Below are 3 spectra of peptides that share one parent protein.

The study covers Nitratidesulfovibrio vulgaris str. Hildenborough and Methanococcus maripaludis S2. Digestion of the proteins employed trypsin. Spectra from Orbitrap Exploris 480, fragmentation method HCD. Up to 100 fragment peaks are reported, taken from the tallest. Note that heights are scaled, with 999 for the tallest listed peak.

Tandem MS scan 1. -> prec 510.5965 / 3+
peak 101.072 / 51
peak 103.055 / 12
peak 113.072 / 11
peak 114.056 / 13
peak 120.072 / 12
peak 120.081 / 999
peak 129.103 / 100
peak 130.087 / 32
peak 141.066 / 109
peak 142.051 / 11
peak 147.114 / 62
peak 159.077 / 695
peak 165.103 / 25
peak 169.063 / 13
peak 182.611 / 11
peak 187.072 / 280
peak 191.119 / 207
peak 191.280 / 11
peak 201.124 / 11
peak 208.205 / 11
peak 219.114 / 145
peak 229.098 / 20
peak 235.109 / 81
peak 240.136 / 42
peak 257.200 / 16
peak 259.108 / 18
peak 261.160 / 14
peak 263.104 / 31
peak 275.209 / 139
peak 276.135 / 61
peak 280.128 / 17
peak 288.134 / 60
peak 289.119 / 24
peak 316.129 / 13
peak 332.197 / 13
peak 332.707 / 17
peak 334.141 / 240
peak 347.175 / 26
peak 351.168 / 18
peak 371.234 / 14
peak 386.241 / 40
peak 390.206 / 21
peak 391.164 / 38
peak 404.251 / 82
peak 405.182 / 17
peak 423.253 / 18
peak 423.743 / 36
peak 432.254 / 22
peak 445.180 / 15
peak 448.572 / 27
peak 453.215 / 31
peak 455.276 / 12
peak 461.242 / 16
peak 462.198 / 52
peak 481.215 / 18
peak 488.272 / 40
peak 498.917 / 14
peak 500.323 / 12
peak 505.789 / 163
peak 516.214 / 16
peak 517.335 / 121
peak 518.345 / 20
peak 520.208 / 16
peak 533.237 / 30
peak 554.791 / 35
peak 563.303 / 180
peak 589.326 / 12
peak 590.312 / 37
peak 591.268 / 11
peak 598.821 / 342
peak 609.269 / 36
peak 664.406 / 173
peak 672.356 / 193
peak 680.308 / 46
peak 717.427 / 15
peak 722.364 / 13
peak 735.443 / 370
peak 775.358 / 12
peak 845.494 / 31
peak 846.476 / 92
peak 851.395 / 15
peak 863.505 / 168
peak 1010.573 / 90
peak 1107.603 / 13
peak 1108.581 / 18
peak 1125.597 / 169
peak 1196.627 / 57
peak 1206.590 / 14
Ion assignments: 120.081 F immonium; 159.077 a2; 735.443 y6; 598.821 y10²⁺; 187.072 b2; 334.141 b3; 191.119 internal AF-CO; 672.356 y11²⁺; 563.303 y9²⁺; 664.406 y5; 1125.597 y9; 863.505 y7; 505.789 y8²⁺; 219.114 internal AF; 275.209 y2; 517.335 y4; 129.103 y1-H2O; 846.476 y7-NH3; 1010.573 y8; 404.251 y3; 235.109 internal DF-CO; 147.114 y1; 276.135 internal FQ; 1196.627 y10; 462.198 internal ADFQ; 101.072 Q immonium; 386.241 y3-H2O; 391.164 internal DFQ; 590.312 y10-NH3²⁺; 423.743 y7-NH3²⁺; 554.791 y9-NH3²⁺; 130.087 y1-NH3; 845.494 y7-H2O; 263.104 internal DF; 448.572 y11³⁺; 347.175 internal FQA; 432.254 y7²⁺; 390.206 internal FLE; 423.253 y7-H2O²⁺; 1108.581 y9-NH3; 405.182 b4; 332.707 y5²⁺; 520.208 b5; 461.242 internal AFLE; 257.200 y2-H2O; 717.427 y6-H2O; 261.160 internal FL; 371.234 internal LEK; 316.129 b3-H2O; 169.063 b2-H2O; 332.197 internal AFL
ID: DAFADFQAFLEKK
Certainty: almost certain

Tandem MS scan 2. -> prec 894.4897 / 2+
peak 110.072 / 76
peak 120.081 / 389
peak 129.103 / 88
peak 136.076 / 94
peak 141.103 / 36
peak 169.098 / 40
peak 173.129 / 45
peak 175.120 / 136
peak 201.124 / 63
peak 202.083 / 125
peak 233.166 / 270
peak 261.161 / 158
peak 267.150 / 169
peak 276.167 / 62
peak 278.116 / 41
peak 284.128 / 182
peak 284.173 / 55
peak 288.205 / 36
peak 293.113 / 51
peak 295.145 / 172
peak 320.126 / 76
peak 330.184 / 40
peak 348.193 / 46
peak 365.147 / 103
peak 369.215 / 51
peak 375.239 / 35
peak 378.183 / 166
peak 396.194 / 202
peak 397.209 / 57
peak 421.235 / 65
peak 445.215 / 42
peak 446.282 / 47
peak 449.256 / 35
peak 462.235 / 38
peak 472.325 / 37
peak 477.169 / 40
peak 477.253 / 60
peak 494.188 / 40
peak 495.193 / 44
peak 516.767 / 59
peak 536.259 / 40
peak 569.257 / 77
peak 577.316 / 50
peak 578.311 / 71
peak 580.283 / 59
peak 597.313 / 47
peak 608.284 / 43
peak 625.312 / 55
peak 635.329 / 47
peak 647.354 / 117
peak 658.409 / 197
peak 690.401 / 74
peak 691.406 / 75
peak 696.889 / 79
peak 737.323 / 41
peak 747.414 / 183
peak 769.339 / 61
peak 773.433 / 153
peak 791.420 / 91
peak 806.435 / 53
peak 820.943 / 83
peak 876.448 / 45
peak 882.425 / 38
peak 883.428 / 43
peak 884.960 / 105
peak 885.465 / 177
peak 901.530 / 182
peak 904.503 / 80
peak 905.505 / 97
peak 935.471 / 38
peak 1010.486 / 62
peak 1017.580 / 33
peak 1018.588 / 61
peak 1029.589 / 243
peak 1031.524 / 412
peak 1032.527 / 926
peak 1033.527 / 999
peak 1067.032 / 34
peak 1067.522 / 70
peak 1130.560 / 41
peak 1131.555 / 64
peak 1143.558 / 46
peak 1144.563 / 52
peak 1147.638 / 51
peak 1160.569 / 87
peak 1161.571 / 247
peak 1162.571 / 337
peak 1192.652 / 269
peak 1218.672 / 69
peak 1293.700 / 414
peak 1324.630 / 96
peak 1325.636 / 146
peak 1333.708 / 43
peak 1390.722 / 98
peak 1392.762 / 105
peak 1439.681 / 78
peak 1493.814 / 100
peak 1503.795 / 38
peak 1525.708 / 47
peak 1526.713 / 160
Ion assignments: 1293.700 y10; 120.081 F immonium; 1192.652 y9; 1029.589 y8; 396.194 b3; 658.409 y5; 747.414 y12²⁺; 901.530 y7; 295.145 b2; 267.150 a2; 378.183 b3-H2O; 773.433 y6; 175.120 y1; 647.354 y10²⁺; 1392.762 y11; 1493.814 y12; 136.076 Y immonium; 820.943 y13²⁺; 696.889 y11²⁺; 477.253 b4-H2O; 1130.560 b9; 472.325 y4; 288.205 y2
ID: FFTVTYQKDWAIIR
Certainty: highly likely
Likely interfering peptide: FLSNYEPEDIMAVTR (2+, m/z 892.94): 261.161 b2; 276.167 y2; 348.193 b3; 375.239 y3; 462.235 b4; 577.316 y5; 690.401 y6; 1031.524 y9; 1160.569 y10

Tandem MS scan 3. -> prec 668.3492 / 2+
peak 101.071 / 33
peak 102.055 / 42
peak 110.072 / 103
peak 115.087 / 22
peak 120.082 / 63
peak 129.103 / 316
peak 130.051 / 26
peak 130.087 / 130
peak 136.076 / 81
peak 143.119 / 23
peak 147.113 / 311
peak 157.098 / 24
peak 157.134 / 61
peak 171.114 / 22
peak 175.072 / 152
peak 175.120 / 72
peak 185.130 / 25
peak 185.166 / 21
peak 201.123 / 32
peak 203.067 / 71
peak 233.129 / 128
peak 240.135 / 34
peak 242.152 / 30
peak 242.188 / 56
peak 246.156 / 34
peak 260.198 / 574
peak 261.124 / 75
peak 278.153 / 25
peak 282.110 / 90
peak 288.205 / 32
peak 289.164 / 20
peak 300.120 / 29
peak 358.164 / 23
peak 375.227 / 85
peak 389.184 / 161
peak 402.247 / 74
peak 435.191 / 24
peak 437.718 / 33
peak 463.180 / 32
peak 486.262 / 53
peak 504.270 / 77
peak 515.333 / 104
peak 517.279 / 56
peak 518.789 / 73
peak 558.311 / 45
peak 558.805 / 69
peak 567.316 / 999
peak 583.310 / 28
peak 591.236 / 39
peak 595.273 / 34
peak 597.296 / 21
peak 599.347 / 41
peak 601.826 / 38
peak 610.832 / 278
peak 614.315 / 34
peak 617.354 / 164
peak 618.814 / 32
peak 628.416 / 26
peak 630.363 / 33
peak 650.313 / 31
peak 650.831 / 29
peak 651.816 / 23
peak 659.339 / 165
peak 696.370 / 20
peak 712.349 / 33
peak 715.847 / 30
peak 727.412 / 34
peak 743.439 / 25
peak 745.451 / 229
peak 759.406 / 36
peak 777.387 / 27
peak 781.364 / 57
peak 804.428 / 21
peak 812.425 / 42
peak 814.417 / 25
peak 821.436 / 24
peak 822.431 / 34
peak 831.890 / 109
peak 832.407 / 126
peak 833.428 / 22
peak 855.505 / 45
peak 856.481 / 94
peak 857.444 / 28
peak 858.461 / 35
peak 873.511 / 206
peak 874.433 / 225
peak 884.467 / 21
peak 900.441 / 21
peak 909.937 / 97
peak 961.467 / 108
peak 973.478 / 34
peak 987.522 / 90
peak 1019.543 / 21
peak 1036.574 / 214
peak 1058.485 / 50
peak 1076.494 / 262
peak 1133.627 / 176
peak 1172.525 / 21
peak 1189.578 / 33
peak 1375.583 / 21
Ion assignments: 567.316 y9²⁺; 260.198 y2; 129.103 y1-H2O; 147.113 y1; 610.832 y10²⁺; 1076.494 b9; 745.451 y6; 1036.574 y8; 873.511 y7; 1133.627 y9; 659.339 precursor-H2O²⁺; 617.354 y5; 389.184 internal PYQ; 175.072 a2; 130.087 y1-NH3; 233.129 internal PY-CO; 961.467 b8; 856.481 y7-NH3; 282.110 b3-H2O; 375.227 y3; 136.076 Y immonium; 504.270 y4; 261.124 internal PY; 518.789 y8²⁺; 203.067 b2; 558.805 y9-NH3²⁺; 242.188 y2-H2O; 517.279 internal PYQK; 486.262 y4-H2O; 1058.485 b9-H2O; 558.311 y9-H2O²⁺; 855.505 y7-H2O; 102.055 E immonium; 599.347 y5-H2O; 591.236 b5; 601.826 y10-H2O²⁺; 759.406 internal PYQKLE; 1189.578 b10; 101.071 Q immonium; 630.363 internal PYQKL; 463.180 b4; 300.120 b3; 814.417 b7-H2O; 435.191 a4; 358.164 internal LED; 1019.543 y8-NH3
ID: DSPYQKLEDLK
Certainty: almost certain

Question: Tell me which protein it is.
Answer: Phosphonate ABC transporter, periplasmic phosphonate-binding protein, putative (DVU_1937, Q72AQ5, Nitratidesulfovibrio vulgaris).

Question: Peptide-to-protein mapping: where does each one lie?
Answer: DAFADFQAFLEKK (75-87), DSPYQKLEDLK (155-165), FFTVTYQKDWAIIR (293-306).

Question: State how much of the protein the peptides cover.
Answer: The coverage comes to 38 of 337 residues, or 11%.